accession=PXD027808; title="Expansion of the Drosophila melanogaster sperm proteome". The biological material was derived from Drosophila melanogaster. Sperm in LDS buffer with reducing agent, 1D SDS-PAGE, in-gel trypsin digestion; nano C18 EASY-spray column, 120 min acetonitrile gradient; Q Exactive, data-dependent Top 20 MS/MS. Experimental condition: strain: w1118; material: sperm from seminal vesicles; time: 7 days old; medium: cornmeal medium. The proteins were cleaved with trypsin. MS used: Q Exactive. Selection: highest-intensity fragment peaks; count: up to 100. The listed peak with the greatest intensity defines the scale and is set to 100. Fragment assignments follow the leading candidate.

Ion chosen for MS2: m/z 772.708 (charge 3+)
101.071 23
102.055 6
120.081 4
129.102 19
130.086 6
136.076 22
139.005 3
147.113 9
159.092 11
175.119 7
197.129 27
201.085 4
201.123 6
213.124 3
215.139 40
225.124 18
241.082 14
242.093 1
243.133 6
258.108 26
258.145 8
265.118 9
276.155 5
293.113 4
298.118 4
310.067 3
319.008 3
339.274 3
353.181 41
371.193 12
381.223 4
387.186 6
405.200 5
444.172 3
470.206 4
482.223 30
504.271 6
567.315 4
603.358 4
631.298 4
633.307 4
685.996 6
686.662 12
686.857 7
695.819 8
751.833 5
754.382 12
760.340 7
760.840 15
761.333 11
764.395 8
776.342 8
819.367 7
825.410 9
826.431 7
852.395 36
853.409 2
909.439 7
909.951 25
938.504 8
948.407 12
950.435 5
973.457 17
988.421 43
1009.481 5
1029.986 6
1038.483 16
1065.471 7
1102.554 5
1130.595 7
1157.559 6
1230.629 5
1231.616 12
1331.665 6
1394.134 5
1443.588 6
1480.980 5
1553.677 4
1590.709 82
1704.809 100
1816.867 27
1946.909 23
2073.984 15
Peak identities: 147.11 y1+, 276.16 y2+, 405.20 y3+, 504.27 y4+, 633.31 y5+, 819.37 y7+, 948.41 y8+, 631.30 y11++, 695.82 y12++, 760.34 y13++, 1590.71 y14+, 852.40 y15++, 1816.87 y16+, 973.46 y17++, 2073.98 y18+, 243.13 b2+, 371.19 b3+, 129.10 y1-H2O+, 130.09 y1-NH3+, 258.15 y2-H2O+, 387.19 y3-H2O+, 751.83 y13-NH3++, 225.12 b2-H2O+, 353.18 b3-H2O+, 482.22 b4-H2O+, 909.44 b8-NH3+, 1038.48 b9-NH3+, 102.06 a1+, 215.14 a2+, 201.09 internal AE, 258.11 internal QE, 444.17 internal EEAN, 101.07 imm. Q
Peptide call: ELQEILAEEANKEGEEVEEK [firm]
Modifications: none | Theoretical neutral mass: 2315.1016 Da | Matched intensity: 50% | Cleavages seen: 15 of 19 | From protein: PFTAIRE-interacting factor 1B (Pif1B, Q8WTI7) | Organism: Drosophila melanogaster | Measured neutral mass: 2315.102 Da | Order taken from the database: E1-L2, A10-K12, G14-E15